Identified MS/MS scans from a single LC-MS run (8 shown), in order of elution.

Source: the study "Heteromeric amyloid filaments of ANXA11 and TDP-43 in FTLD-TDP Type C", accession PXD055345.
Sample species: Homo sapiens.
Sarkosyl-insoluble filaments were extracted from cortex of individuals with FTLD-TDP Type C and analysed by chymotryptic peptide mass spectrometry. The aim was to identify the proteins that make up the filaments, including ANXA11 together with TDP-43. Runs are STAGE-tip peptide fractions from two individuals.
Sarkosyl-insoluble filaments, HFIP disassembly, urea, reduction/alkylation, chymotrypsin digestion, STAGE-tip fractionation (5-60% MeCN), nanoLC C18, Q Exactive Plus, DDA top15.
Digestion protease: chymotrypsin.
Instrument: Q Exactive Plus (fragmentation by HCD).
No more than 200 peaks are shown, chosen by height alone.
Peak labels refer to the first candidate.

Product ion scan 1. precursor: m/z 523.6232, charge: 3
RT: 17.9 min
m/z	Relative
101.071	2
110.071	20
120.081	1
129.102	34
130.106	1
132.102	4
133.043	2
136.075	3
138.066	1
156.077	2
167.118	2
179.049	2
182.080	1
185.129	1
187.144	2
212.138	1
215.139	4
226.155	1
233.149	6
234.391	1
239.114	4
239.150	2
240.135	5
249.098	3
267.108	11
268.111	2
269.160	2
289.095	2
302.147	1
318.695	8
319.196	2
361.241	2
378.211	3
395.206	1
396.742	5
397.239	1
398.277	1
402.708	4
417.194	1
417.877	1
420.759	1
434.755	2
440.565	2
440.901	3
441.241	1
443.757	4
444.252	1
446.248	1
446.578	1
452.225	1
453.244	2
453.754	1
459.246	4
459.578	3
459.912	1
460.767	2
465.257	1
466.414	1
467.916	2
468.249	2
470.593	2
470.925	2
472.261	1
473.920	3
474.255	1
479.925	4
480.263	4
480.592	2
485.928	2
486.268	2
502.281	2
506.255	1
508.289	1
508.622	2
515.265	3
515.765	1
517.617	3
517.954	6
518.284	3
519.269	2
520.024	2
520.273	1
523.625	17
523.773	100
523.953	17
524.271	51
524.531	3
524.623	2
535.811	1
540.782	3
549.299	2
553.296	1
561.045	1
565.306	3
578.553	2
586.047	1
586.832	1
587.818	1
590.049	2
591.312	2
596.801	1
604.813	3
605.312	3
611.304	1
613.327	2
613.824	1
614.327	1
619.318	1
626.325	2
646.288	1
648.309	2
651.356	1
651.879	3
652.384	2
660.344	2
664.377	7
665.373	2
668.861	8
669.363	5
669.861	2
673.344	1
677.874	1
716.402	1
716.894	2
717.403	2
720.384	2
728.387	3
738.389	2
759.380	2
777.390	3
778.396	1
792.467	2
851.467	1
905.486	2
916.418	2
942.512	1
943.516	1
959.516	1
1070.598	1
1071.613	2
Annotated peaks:
* 132.102 = y_1 +L
* 233.149 = y_2 +T
* 361.241 = y_3 +K
* 777.390 = y_7
* 905.486 = y_8 +K
* 453.244 = y_8 2+
* 651.879 = y_12 2+
* 716.402 = y_13 2+ +E
* 267.108 = b_2 +HE
* 395.206 = b_3 +K
* 452.225 = b_4 +G
* 565.306 = b_5 +L
* 664.377 = b_6 +V
* 792.467 = b_7 +K
* 396.742 = b_7 2+
* 460.767 = b_9 2+ +GA
* 540.782 = b_10 2+ +C(cam)
* 604.813 = b_11 2+ +Q
* 668.861 = b_12 2+ +K
* 215.139 = y_2-H2O
* 759.380 = y_7-H2O
* 249.098 = b_2-H2O
* 660.344 = b_12-NH3 2+
* 239.114 = a_2
* 517.617 = p-H2O 3+
* 517.954 = p-NH3 3+
* 523.625 = p 3+
* 289.095 = int(GAC(cam))
* 398.277 = int(KGLV)
* 101.071 = Imm-Q
* 110.071 = Imm-H
* 133.043 = Imm-C(cam)
* 268.111 = b_2 13C
* 518.284 = p-NH3 3+ 13C
* 605.312 = b_11 2+ 13C
* 652.384 = y_12 2+ 13C
* 669.363 = b_12 2+ 13C
* 669.861 = b_12 2+ 13C2
* 778.396 = y_7 13C
Peptide: HEKGLVKGAC(cam)QKTL
Posterior probability: 0.99
Bonds covered: 12 of 13
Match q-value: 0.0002

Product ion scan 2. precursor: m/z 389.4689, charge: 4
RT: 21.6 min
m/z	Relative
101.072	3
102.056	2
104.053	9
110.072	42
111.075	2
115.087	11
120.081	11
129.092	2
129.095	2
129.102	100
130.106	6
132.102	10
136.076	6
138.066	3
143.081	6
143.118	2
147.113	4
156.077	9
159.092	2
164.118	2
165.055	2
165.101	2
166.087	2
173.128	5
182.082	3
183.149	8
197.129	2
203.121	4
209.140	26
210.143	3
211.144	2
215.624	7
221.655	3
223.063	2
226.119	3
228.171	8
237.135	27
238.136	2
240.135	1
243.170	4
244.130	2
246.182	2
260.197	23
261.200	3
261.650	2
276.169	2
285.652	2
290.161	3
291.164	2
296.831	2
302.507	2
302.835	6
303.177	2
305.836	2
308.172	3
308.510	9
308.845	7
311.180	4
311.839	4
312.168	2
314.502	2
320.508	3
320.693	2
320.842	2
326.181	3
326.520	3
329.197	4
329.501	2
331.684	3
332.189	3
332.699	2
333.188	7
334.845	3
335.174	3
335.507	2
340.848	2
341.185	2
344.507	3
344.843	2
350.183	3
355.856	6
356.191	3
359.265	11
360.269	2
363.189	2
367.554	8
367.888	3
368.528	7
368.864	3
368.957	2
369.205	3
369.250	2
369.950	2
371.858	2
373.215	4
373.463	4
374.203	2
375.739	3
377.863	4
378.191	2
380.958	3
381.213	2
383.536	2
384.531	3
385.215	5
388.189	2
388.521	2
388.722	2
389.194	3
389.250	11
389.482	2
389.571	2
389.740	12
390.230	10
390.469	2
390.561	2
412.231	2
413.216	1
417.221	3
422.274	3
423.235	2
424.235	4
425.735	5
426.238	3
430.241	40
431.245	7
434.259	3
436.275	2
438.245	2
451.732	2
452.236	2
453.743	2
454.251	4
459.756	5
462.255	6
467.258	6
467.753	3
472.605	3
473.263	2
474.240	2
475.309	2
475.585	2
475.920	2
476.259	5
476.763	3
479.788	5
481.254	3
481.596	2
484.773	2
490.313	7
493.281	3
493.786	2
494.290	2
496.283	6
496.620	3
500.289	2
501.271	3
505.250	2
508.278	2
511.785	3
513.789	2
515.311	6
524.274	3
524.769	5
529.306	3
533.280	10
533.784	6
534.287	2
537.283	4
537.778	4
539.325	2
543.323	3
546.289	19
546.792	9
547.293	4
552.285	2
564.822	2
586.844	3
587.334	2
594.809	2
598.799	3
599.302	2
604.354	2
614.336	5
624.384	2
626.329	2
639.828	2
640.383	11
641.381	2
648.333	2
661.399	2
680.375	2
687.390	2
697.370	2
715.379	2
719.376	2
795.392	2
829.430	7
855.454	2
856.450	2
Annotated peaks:
* 132.102 = y_1 +L
* 260.197 = y_2 +K
* 359.265 = y_3 +V
* 604.354 = y_5 +NM
* 237.135 = b_2 +HV
* 308.172 = b_3 +A
* 425.735 = b_8 2+
* 476.259 = b_9 2+ +T
* 533.280 = b_10 2+ +N
* 355.856 = b_10 3+
* 598.799 = b_11 2+ +M
* 648.333 = b_12 2+ +V
* 243.170 = y_2-NH3
* 687.390 = y_6-H2O
* 290.161 = b_3-H2O
* 417.221 = b_8-NH3 2+
* 467.258 = b_9-H2O 2+
* 524.274 = b_10-H2O 2+
* 524.769 = b_10-NH3 2+
* 639.828 = b_12-NH3 2+
* 209.140 = a_2
* 385.215 = p-NH3 4+
* 104.053 = Imm-M
* 110.072 = Imm-H
* 111.075 = Imm-H 13C
* 210.143 = a_2 13C
* 238.136 = b_2 13C
* 261.200 = y_2 13C
* 356.191 = b_10 3+ 13C
* 360.269 = y_3 13C
* 426.238 = b_8 2+ 13C
* 476.763 = b_9 2+ 13C
* 533.784 = b_10 2+ 13C
* 534.287 = b_10 2+ 13C2
* 599.302 = b_11 2+ 13C
Peptide: HVASKRGNTNMVKL
Posterior probability: 0.99
Bonds covered: 8 of 13
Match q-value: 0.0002

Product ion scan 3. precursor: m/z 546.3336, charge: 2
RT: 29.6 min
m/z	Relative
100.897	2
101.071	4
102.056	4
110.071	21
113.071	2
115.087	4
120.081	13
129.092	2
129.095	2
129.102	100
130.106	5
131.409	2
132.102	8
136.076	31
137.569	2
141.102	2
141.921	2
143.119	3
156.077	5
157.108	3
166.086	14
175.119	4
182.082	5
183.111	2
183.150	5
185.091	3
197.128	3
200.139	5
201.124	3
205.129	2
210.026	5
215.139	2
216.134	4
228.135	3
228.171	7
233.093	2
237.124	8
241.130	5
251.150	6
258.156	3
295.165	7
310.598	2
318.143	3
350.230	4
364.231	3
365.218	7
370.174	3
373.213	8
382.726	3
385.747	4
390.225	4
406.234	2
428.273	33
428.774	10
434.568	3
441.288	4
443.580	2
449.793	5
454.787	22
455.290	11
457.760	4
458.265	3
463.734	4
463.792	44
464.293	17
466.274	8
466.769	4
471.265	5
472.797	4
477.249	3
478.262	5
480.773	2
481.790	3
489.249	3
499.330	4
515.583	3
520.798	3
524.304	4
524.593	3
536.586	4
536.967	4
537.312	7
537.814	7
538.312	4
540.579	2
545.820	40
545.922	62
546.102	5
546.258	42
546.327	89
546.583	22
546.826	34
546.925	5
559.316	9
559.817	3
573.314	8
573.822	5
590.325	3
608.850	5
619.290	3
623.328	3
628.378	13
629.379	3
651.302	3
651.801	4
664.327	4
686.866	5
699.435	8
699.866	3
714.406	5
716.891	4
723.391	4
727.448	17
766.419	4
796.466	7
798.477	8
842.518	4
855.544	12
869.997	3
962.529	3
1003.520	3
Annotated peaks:
* 166.086 = y_1 +F
* 237.124 = y_2 +A
* 365.218 = y_3 +K
* 258.156 = b_2 +TR
* 499.330 = b_4 +LK
* 628.378 = b_5 +E
* 727.448 = b_6 +V
* 364.231 = b_6 2+
* 855.544 = b_7 +K
* 428.273 = b_7 2+
* 463.792 = b_8 2+ +A
* 241.130 = b_2-NH3
* 454.787 = b_8-H2O 2+
* 102.056 = Imm-E
* 120.081 = Imm-F
* 428.774 = b_7 2+ 13C
* 455.290 = b_8-H2O 2+ 13C
* 464.293 = b_8 2+ 13C
* 629.379 = b_5 13C
Peptide: TRLKEVKAF
Posterior probability: 0.99
Bonds covered: 6 of 8
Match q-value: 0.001

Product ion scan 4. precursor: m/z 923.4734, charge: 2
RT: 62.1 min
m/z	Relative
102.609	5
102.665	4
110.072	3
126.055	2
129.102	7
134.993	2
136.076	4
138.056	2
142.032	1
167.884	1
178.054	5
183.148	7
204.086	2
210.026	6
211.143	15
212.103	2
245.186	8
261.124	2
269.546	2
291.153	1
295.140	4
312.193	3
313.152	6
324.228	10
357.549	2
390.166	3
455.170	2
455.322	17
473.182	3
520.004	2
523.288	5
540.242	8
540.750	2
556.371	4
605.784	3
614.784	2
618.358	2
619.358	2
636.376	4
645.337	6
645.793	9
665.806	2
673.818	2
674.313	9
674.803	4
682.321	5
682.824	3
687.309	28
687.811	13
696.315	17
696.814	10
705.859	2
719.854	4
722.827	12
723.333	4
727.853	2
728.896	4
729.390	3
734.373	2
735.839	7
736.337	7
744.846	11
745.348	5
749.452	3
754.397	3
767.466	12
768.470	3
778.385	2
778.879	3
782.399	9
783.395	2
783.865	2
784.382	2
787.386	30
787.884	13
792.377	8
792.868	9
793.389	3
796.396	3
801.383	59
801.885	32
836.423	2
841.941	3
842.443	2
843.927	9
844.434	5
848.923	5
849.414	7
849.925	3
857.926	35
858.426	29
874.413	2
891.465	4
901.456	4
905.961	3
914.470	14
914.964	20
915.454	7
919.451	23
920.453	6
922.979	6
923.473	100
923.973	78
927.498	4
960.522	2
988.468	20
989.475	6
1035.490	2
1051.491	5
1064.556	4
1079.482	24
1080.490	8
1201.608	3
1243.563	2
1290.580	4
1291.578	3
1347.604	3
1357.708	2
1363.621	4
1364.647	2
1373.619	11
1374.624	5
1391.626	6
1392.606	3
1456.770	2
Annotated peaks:
* 245.186 = y_2 +IL
* 455.322 = y_4 +PI
* 556.371 = y_5 +T
* 767.466 = y_7 +PN
* 927.498 = y_8 +C(cam)
* 1064.556 = y_9 +H
* 1201.608 = y_10 +H
* 1357.708 = y_11 +R
* 1456.770 = y_12 +V
* 728.896 = y_12 2+
* 841.941 = y_14 2+ +PE
* 261.124 = b_2 +YP
* 390.166 = b_3 +E
* 645.337 = b_5 +VR
* 782.399 = b_6 +H
* 919.451 = b_7 +H
* 1079.482 = b_8 +C(cam)
* 540.242 = b_8 2+
* 1290.580 = b_10 +PN
* 645.793 = b_10 2+
* 1391.626 = b_11 +T
* 696.315 = b_11 2+
* 744.846 = b_12 2+ +P
* 801.383 = b_13 2+ +I
* 857.926 = b_14 2+ +I
* 749.452 = y_7-H2O
* 1373.619 = b_11-H2O
* 687.309 = b_11-H2O 2+
* 735.839 = b_12-H2O 2+
* 792.377 = b_13-H2O 2+
* 792.868 = b_13-NH3 2+
* 848.923 = b_14-H2O 2+
* 849.414 = b_14-NH3 2+
* 754.397 = a_6
* 1051.491 = a_8
* 914.470 = p-H2O 2+
* 914.964 = p-NH3 2+
* 923.473 = p 2+
* 183.148 = int(PI-CO)
* 211.143 = int(PI)
* 212.103 = int(PN)
* 295.140 = int(PNT-H2O)
* 312.193 = int(TPI)
* 313.152 = int(PNT)
* 324.228 = int(PII)
* 473.182 = int(C(cam)PNT)
* 523.288 = int(PNTPI)
* 636.376 = int(PNTPII)
* 110.072 = Imm-H
* 136.076 = Imm-Y
* 687.811 = b_11-H2O 2+ 13C
* 696.814 = b_11 2+ 13C
* 736.337 = b_12-H2O 2+ 13C
* 745.348 = b_12 2+ 13C
* 768.470 = y_7 13C
* 801.885 = b_13 2+ 13C
* 842.443 = y_14 2+ 13C
* 858.426 = b_14 2+ 13C
* 920.453 = b_7 13C
* 923.973 = p 2+ 13C
* 1080.490 = b_8 13C
* 1291.578 = b_10 13C
* 1374.624 = b_11-H2O 13C
Peptide: YPEVRHHC(cam)PNTPIIL
Posterior probability: 0.99
Bonds covered: 13 of 14
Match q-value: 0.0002

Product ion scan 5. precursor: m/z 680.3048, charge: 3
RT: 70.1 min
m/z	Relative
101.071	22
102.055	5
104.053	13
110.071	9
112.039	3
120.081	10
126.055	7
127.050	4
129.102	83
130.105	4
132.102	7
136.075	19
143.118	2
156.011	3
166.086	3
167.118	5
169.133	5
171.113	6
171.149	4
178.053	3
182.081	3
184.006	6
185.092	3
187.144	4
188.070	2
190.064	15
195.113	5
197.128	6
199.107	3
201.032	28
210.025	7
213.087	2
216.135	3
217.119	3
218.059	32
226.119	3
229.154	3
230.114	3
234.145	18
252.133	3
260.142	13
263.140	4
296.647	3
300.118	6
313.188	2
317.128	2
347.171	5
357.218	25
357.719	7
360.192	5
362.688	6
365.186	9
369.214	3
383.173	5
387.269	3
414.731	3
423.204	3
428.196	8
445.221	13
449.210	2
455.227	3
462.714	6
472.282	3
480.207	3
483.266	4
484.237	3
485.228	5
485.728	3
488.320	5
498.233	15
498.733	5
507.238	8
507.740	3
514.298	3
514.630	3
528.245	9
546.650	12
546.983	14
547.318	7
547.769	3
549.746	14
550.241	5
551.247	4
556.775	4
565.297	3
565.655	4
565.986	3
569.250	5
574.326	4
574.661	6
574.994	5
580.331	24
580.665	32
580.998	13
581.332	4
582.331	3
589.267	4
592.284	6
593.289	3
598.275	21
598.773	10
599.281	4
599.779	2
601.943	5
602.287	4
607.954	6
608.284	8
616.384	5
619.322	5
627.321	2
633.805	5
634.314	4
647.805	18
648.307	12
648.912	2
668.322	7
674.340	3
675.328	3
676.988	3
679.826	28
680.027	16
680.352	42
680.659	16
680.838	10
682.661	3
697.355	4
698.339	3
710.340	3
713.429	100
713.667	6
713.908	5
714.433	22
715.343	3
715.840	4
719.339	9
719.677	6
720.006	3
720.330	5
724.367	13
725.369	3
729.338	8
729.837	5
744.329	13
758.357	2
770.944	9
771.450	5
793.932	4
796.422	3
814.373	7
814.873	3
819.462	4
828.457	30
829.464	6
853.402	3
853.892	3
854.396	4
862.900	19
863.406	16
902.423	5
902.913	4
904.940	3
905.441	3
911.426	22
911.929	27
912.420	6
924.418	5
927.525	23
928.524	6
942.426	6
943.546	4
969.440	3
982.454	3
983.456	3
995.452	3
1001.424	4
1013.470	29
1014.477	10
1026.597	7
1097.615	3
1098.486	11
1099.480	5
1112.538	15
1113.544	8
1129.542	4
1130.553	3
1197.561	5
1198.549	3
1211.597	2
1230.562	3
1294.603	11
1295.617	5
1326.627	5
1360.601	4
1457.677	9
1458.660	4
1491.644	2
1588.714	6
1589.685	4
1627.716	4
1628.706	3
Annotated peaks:
* 234.145 = y_2 +KS
* 365.186 = y_3 +M
* 528.245 = y_4 +Y
* 627.321 = y_5 +V
* 724.367 = y_6 +P
* 362.688 = y_6 2+
* 853.402 = y_7 +E
* 982.454 = y_8 +E
* 1230.562 = y_10 +TF
* 814.373 = y_13 2+ +PYH
* 862.900 = y_14 2+ +P
* 911.426 = y_15 2+ +P
* 607.954 = y_15 3+
* 218.059 = b_2 +GC(cam)
* 216.135 = y_2-H2O
* 217.119 = y_2-NH3
* 347.171 = y_3-H2O
* 853.892 = y_14-H2O 2+
* 854.396 = y_14-NH3 2+
* 902.423 = y_15-H2O 2+
* 902.913 = y_15-NH3 2+
* 190.064 = a_2
* 102.055 = Imm-E
* 104.053 = Imm-M
* 110.071 = Imm-H
* 120.081 = Imm-F
* 136.075 = Imm-Y
* 608.284 = y_15 3+ 13C
* 725.369 = y_6 13C
* 814.873 = y_13 2+ 13C
* 863.406 = y_14 2+ 13C
* 911.929 = y_15 2+ 13C
* 983.456 = y_8 13C
Peptide: GC(cam)PPPYHTFEEPVYMKS
Posterior probability: 0.99
Bonds covered: 11 of 16
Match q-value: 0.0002

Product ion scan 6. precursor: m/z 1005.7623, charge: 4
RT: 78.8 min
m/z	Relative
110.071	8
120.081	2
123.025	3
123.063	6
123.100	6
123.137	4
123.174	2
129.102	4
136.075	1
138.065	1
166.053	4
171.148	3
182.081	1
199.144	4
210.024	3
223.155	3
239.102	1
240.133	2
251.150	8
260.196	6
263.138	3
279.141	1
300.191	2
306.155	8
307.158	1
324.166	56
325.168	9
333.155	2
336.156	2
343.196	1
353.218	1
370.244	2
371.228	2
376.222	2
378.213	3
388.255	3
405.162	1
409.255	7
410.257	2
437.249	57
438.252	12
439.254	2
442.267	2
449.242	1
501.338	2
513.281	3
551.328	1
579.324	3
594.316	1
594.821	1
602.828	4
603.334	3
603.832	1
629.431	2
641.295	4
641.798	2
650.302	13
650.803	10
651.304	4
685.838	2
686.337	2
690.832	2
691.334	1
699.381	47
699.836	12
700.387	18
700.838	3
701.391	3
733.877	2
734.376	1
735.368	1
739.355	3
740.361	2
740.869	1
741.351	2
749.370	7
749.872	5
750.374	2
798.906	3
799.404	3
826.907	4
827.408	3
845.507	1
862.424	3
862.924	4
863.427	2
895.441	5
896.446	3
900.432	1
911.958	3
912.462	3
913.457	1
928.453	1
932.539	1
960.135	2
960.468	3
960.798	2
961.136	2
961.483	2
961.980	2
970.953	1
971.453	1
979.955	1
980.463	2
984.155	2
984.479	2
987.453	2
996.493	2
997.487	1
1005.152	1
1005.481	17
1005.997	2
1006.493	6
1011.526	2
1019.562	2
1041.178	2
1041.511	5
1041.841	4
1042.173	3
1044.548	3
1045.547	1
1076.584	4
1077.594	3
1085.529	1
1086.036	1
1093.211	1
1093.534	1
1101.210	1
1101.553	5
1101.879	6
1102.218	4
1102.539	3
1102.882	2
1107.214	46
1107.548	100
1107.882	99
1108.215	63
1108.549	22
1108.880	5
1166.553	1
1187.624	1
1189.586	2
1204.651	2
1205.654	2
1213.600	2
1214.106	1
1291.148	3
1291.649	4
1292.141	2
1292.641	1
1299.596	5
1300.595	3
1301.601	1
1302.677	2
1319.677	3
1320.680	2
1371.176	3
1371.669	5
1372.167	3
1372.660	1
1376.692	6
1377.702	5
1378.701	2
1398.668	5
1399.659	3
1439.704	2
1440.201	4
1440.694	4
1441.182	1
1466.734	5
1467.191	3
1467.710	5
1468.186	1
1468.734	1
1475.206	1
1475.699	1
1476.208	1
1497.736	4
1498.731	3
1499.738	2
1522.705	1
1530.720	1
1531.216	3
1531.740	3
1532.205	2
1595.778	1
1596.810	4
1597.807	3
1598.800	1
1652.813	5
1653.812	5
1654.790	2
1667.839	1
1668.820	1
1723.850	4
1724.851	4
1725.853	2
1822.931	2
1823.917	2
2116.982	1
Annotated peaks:
* 199.144 = b_2 +VV
* 300.191 = b_3 +T
* 371.228 = b_4 +A
* 442.267 = b_5 +A
* 579.324 = b_6 +H
* 739.355 = b_7 +C(cam)
* 895.441 = b_9 +GV
* 996.493 = b_10 +T
* 1299.596 = b_13 +TSD
* 650.302 = b_13 2+
* 1398.668 = b_14 +V
* 699.836 = b_14 2+
* 1497.736 = b_15 +V
* 749.370 = b_15 2+
* 1596.810 = b_16 +V
* 798.906 = b_16 2+
* 1667.839 = b_17 +A
* 376.222 = y_3-NH3
* 1302.677 = y_24-H2O 2+
* 353.218 = b_4-H2O
* 1166.553 = b_12-H2O
* 641.295 = b_13-H2O 2+
* 690.832 = b_14-H2O 2+
* 171.148 = a_2
* 551.328 = a_6
* 343.196 = int(VTAA)
* 405.162 = int(TTSD)
* 110.071 = Imm-H
* 120.081 = Imm-F
* 641.798 = b_13-H2O 2+ 13C
* 650.803 = b_13 2+ 13C
* 651.304 = b_13 2+ 13C2
* 691.334 = b_14-H2O 2+ 13C
* 740.361 = b_7 13C
* 749.872 = b_15 2+ 13C
* 750.374 = b_15 2+ 13C2
* 799.404 = b_16 2+ 13C
* 896.446 = b_9 13C
* 1300.595 = b_13 13C
* 1301.601 = b_13 13C2
* 1399.659 = b_14 13C
* 1498.731 = b_15 13C
* 1499.738 = b_15 13C2
* 1597.807 = b_16 13C
* 1598.800 = b_16 13C2
Peptide: VVTAAHC(cam)GVTTSDVVVAGEFDQGLETEDTQVLKIGKVF
Posterior probability: 0.90
Bonds covered: 13 of 37
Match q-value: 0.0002

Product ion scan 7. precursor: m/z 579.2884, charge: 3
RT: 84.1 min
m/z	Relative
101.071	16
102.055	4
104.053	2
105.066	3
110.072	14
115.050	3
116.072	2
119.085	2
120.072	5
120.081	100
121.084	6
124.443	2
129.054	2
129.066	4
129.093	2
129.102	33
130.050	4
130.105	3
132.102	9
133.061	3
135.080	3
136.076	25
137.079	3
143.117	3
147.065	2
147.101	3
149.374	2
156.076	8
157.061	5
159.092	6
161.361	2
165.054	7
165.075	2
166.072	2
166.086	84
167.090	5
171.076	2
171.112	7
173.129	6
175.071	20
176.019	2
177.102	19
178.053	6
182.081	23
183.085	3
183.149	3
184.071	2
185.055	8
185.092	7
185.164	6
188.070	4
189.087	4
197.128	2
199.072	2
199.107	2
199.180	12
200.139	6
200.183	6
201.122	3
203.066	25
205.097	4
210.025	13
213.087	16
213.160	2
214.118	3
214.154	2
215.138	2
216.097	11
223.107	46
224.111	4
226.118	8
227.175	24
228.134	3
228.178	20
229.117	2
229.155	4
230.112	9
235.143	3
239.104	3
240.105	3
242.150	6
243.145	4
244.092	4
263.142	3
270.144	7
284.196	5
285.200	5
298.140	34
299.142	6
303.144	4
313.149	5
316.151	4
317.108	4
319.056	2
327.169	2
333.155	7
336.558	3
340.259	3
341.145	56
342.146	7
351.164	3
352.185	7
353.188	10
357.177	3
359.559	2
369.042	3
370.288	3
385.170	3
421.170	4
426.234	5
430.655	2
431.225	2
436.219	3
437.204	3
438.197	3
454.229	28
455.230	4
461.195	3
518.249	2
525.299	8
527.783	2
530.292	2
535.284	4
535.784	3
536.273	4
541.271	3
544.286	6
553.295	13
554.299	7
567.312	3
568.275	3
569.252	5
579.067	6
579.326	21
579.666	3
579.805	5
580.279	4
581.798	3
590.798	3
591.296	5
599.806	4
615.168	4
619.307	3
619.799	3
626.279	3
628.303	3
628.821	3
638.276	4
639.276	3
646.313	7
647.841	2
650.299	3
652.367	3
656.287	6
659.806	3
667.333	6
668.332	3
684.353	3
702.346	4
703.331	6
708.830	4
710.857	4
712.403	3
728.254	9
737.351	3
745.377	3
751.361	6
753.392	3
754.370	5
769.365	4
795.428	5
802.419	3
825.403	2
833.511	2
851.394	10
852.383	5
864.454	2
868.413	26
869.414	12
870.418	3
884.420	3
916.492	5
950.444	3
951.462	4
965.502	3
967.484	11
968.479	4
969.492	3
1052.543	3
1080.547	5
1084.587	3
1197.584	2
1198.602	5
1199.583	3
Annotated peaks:
* 166.086 = y_1 +F
* 223.107 = y_2 +G
* 351.164 = y_3 +Q
* 438.197 = y_4 +S
* 626.279 = y_6 +ST
* 754.370 = y_7 +K
* 868.413 = y_8 +N
* 967.484 = y_9 +V
* 710.857 = y_13 2+
* 203.066 = b_2 +DS
* 316.151 = b_3 +L
* 656.287 = b_6 +PDQ
* 769.365 = b_7 +L
* 205.097 = y_2-H2O
* 333.155 = y_3-H2O
* 421.170 = y_4-NH3
* 737.351 = y_7-NH3
* 851.394 = y_8-NH3
* 702.346 = y_13-NH3 2+
* 185.055 = b_2-H2O
* 298.140 = b_3-H2O
* 638.276 = b_6-H2O
* 751.361 = b_7-H2O
* 590.798 = b_11-NH3 2+
* 175.071 = a_2
* 341.145 = int(PDQ)
* 357.177 = int(DQL)
* 431.225 = int(NKST)
* 454.229 = int(LPDQ)
* 553.295 = int(PDQLV)
* 101.071 = Imm-Q
* 120.081 = Imm-F
* 121.084 = Imm-F 13C
* 167.090 = y_1 13C
* 224.111 = y_2 13C
* 299.142 = b_3-H2O 13C
* 342.146 = int(PDQ) 13C
* 455.230 = int(LPDQ) 13C
* 554.299 = int(PDQLV) 13C
* 869.414 = y_8 13C
* 870.418 = y_8 13C2
* 968.479 = y_9 13C
Peptide: DSLPDQLVNKSTSQGF
Posterior probability: 0.99
Bonds covered: 11 of 15
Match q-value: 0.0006

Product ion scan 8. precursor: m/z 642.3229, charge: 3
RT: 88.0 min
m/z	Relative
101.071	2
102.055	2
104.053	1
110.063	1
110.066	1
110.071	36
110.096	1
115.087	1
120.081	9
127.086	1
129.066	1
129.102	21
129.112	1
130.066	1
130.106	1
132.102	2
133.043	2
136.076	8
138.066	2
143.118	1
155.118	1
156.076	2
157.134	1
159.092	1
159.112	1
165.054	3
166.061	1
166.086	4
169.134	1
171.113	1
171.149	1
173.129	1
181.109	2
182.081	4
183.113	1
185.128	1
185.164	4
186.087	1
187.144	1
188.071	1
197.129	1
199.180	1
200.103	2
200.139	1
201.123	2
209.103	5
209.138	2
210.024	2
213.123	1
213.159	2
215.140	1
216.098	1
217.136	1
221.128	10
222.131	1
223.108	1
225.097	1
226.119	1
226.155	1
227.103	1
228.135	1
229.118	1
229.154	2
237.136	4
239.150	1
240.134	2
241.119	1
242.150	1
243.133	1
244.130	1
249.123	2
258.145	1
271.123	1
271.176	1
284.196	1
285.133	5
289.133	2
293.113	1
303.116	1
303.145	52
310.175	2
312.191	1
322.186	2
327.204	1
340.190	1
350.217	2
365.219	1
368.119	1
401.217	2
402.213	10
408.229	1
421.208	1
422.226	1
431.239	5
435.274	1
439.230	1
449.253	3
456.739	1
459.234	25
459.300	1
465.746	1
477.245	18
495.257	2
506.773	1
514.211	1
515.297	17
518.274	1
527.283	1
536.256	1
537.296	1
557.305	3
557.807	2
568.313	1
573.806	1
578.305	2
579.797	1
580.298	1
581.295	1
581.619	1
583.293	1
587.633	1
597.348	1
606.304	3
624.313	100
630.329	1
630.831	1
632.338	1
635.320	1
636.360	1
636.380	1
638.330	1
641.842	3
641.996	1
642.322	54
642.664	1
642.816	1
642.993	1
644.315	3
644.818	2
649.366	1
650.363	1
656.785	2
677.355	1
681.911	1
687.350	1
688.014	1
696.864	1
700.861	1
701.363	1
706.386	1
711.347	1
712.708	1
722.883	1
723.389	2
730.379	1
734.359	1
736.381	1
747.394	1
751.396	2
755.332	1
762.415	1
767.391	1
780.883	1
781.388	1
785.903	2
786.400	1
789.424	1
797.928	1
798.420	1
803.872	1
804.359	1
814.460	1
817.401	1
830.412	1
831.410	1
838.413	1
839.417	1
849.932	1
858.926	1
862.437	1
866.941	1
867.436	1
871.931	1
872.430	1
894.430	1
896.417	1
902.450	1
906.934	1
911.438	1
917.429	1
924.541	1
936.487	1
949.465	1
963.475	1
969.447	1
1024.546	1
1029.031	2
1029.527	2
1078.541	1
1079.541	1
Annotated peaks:
* 166.086 = y_1 +F
* 365.219 = y_3 +KA
* 183.113 = y_3 2+
* 638.330 = y_5 +LC(cam)
* 896.417 = y_7 +EE
* 858.926 = y_15 2+
* 209.103 = b_2 +HA
* 322.186 = b_3 +I
* 435.274 = b_4 +I
* 649.366 = b_6 +VD
* 706.386 = b_7 +G
* 422.226 = b_8 2+ +H
* 465.746 = b_9 2+ +S
* 579.797 = b_11 2+ +VE
* 644.315 = b_12 2+ +E
* 700.861 = b_13 2+ +L
* 780.883 = b_14 2+ +C(cam)
* 849.932 = y_15-H2O 2+
* 456.739 = b_9-H2O 2+
* 635.320 = b_12-H2O 2+
* 871.931 = b_16-NH3 2+
* 181.109 = a_2
* 642.322 = p 3+
* 102.055 = Imm-E
* 110.071 = Imm-H
* 120.081 = Imm-F
* 133.043 = Imm-C(cam)
* 580.298 = b_11 2+ 13C
* 644.818 = b_12 2+ 13C
* 650.363 = b_6 13C
* 701.363 = b_13 2+ 13C
* 781.388 = b_14 2+ 13C
* 872.430 = b_16-NH3 2+ 13C
Peptide: HAIIVDGHSVEELC(cam)KAF
Posterior probability: 0.99
Bonds covered: 13 of 16
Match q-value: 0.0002